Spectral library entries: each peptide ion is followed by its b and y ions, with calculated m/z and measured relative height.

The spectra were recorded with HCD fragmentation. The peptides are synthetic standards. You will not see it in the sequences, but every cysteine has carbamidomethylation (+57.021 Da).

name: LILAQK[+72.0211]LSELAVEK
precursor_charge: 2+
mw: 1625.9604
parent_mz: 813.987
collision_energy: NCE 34
mz_array: [147.113,227.175,276.155,340.259,375.224,411.297,446.261,559.345,608.843,688.388,739.471,775.420,888.504,1088.620,1216.678,1287.715,1400.800]
intensity_array: [21,100,17,29,22,10,26,13,5,8,9,53,45,39,19,28,18]
annotation: ["y1","b2","y2","b3","y3","b4","y4","y5","y10(2+)","y6","b6","y7","y8","y9","y10","y11","y12"]

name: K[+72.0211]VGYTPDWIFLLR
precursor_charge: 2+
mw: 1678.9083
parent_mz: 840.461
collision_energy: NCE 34
mz_array: [175.119,288.203,300.192,357.213,401.287,520.277,548.355,621.324,661.440,847.519,962.546,1059.599,1160.646,1323.710,1380.731,1479.799]
intensity_array: [27,11,28,29,3,5,9,3,6,46,8,79,35,11,100,12]
annotation: ["y1","y2","b2","b3","y3","b4","y4","b5","y5","y6","y7","y8","y9","y10","y11","y12"]

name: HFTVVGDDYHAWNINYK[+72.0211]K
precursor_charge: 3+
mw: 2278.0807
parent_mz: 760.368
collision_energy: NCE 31
mz_array: [147.113,243.129,285.135,321.174,347.229,369.213,386.182,426.235,485.251,510.292,519.274,584.319,586.262,621.781,623.322,624.335,704.854,737.419,756.367,762.367,819.881,828.384,848.392,851.462,871.394,897.926,947.460,966.937,997.984,1034.458,1037.542,1066.995,1071.518,1108.579,1242.554,1245.637,1695.776,1794.845]
intensity_array: [45,3,100,16,72,12,25,9,16,20,13,14,19,6,35,18,9,6,7,9,5,11,13,20,16,3,21,13,32,35,26,9,16,23,1,10,4,2]
annotation: ["y1","b4(2+)","b2","b6(2+)","y2","y5(2+)","b3","y6(2+)","b4","y3","y7(2+)","b5","b10(2+)","b11(2+)","y9(2+)","y4","y10(2+)","y5","b7","y11(2+)","y12(2+)","b14(2+)","y13(2+)","y6","b8","y14(2+)","y15(2+)","b16(2+)","y16(2+)","b9","y7","b17(2+)","y17(2+)","y8","b11","y9","y13","y14"]

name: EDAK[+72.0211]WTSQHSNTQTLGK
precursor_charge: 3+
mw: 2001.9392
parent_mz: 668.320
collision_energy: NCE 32
mz_array: [147.113,204.134,245.077,316.114,317.218,418.266,493.257,516.230,546.325,557.286,578.257,600.802,647.372,651.326,702.309,729.318,744.365,761.415,803.357,844.424,848.447,879.942,937.456,985.506,1113.565,1200.597,1301.644,1457.629]
intensity_array: [17,48,32,5,17,17,28,10,5,10,2,32,5,80,1,2,100,8,1,16,26,6,6,23,4,7,5,1]
annotation: ["y1","y2","b2","b3","y3","y4","y9(2+)","b4","y5","y10(2+)","b9(2+)","y11(2+)","y6","y12(2+)","b5","b12(2+)","y13(2+)","y7","b6","y14(2+)","y8","y15(2+)","y16(2+)","y9","y10","y11","y12","b12"]

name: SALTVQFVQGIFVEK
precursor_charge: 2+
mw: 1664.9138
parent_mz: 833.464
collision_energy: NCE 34
mz_array: [147.113,159.076,272.160,276.155,373.208,375.224,472.277,522.292,635.376,692.398,820.456,919.525,1066.593,1194.652,1293.720,1394.768]
intensity_array: [35,43,41,36,58,32,9,92,28,69,43,69,100,82,41,25]
annotation: ["y1","b2","b3","y2","b4","y3","b5","y4","y5","y6","y7","y8","y9","y10","y11","y12"]

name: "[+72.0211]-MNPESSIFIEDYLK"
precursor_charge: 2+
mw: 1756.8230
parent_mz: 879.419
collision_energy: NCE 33
mz_array: [147.113,260.197,423.260,538.287,667.330,720.866,780.414,927.482,1040.566,1127.598,1214.630,1343.673,1440.726,1554.769]
intensity_array: [15,14,21,30,39,28,37,100,36,37,71,24,57,13]
annotation: ["y1","y2","y3","y4","y5","y12(2+)","y6","y7","y8","y9","y10","y11","y12","y13"]

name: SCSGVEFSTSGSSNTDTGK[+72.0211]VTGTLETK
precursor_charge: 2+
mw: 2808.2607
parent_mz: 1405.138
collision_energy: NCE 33
mz_array: [147.113,248.160,377.203,392.123,490.287,591.335,648.356,749.404,848.472,1105.610,1206.658,1321.685,1422.732,1623.807,1710.839,1767.861,1854.893]
intensity_array: [7,27,14,8,23,17,58,100,53,38,25,17,13,21,9,13,14]
annotation: ["y1","y2","y3","b4","y4","y5","y6","y7","y8","y10","y11","y12","y13","y15","y16","y17","y18"]

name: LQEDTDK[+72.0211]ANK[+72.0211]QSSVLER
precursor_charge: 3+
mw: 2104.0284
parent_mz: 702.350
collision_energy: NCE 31
mz_array: [175.119,209.126,242.150,304.162,371.193,417.246,451.709,486.219,487.227,509.780,516.314,566.801,587.267,602.320,603.346,644.307,690.378,818.437,902.410,973.447,1018.553,1087.490,1132.596,1203.633,1287.606,1403.749,1415.665]
intensity_array: [32,1,43,20,10,28,3,12,4,5,9,2,14,3,31,10,100,54,11,11,21,7,13,7,1,1,1]
annotation: ["y1","y3(2+)","b2","y2","b3","y3","b7(2+)","b4","b8(2+)","y8(2+)","y4","y9(2+)","b5","y10(2+)","y5","b10(2+)","y6","y7","b7","b8","y8","b9","y9","y10","b10","y11","b11"]

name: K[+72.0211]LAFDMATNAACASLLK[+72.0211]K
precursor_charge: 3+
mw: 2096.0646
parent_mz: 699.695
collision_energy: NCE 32
mz_array: [147.113,314.207,347.229,385.245,460.313,532.313,532.758,568.276,573.397,647.340,660.429,731.466,778.380,849.417,950.465,1135.545]
intensity_array: [65,80,100,5,70,23,49,59,15,55,93,18,5,26,2,22]
annotation: ["y1","b2","y2","b3","y3","b4","b9(2+)","b10(2+)","y4","b5","y5","y6","b6","b7","b8","b10"]

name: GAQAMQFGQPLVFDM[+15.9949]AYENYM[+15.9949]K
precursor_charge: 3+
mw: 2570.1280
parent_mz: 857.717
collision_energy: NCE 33
mz_array: [129.066,147.113,257.124,294.148,328.162,457.212,459.202,571.254,700.297,791.350,863.360,919.409,919.410,934.398,1343.528]
intensity_array: [24,100,47,22,48,17,29,37,21,22,38,75,75,26,28]
annotation: ["b2","y1","b3","y2","b4","y3","b5","y4","y5","b8","y6","b9","y15(2+)","y7","y10"]

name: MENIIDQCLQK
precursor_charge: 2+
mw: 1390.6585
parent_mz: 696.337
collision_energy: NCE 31
mz_array: [147.113,261.090,275.171,375.133,388.255,452.731,488.217,548.286,566.295,601.301,676.345,716.328,791.372,844.387,904.456,1017.540,1131.583,1260.625]
intensity_array: [28,64,11,100,11,2,21,16,1,4,26,2,57,2,94,17,26,3]
annotation: ["y1","b2","y2","b3","y3","y7(2+)","b4","y4","y9(2+)","b5","y5","b6","y6","b7","y7","y8","y9","y10"]